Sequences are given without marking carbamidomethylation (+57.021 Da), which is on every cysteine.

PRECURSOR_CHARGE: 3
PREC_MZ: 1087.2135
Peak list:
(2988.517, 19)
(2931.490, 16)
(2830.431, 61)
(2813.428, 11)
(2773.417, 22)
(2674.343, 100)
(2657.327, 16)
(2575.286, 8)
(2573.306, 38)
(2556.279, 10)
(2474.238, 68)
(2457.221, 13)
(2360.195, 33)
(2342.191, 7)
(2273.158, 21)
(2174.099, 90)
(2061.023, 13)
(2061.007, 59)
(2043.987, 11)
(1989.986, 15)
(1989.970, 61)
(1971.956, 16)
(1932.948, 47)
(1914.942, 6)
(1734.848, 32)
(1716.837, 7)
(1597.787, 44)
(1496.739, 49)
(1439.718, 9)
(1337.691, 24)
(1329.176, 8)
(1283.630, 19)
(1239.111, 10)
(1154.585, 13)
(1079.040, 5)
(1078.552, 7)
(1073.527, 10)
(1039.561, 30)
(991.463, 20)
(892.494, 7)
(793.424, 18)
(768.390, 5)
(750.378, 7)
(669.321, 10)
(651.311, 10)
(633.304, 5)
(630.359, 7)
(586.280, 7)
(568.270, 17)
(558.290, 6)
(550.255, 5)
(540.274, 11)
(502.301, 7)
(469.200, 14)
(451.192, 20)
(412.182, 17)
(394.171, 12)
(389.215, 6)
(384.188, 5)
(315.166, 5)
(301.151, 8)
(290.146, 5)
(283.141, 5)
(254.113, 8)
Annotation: y25 = 2674.343 | y20 = 2174.099 | y23 = 2474.238 | y27 = 2830.431 | y18 = 1989.970 | y19 = 2061.007 | y13 = 1496.739 | y17 = 1932.948 | y14 = 1597.787 | y24 = 2573.306 | y22 = 2360.195 | y15 = 1734.848 | y8 = 1039.561 | y25 2+ = 1337.691 | y26 = 2773.417 | y21 = 2273.158 | y29 = 2988.517 | y10 = 1283.630 | y6 = 793.424 | b7-H2O = 568.270 | b5-H2O = 412.182 | y25-NH3 = 2657.327 | y18-H2O = 1971.956 | y28 = 2931.490 | y23-NH3 = 2457.221 | y9 = 1154.585 | y19-NH3 = 2043.987 | y27-NH3 = 2813.428 | b8-H2O = 669.321 | y24-NH3 = 2556.279 | y12 = 1439.718 | b3-H2O = 254.113 | y25-NH3 2+ = 1329.176 | int(VNS) = 301.151 | y22-H2O = 2342.191 | y20-H2O 2+ = 1078.552 | b7 = 586.280 | y7 = 892.494 | y4 = 502.301 | y15-H2O = 1716.837 | y5 = 630.359 | y17-H2O = 1914.942 | a7 = 558.290 | y3 = 389.215 | b9-H2O = 768.390 | int(VNS-H2O) = 283.141 | y20-NH3 2+ = 1079.040 | y2 = 290.146 | int(TVN) = 315.166
Likeliest peptide: EAAGTGVTVNSVIAGPTHTGGVEDFVYQLVDR (prob. 99%)
Molecular formula: C142H223N39O49
Calculated mass: 3258.6157 Da
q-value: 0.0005
Observed mass: 3258.619 Da
Residues the ladder does not order: E1-A3, P16-T17, G21-V22, D31-R32

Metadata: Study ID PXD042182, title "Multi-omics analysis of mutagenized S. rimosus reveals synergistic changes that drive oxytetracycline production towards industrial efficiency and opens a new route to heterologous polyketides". Source organism: Streptomyces rimosus subsp. rimosus. Digest: trypsin. Spectra from Q Exactive HF. Charge deconvolution was applied to those fragments whose charge was readable.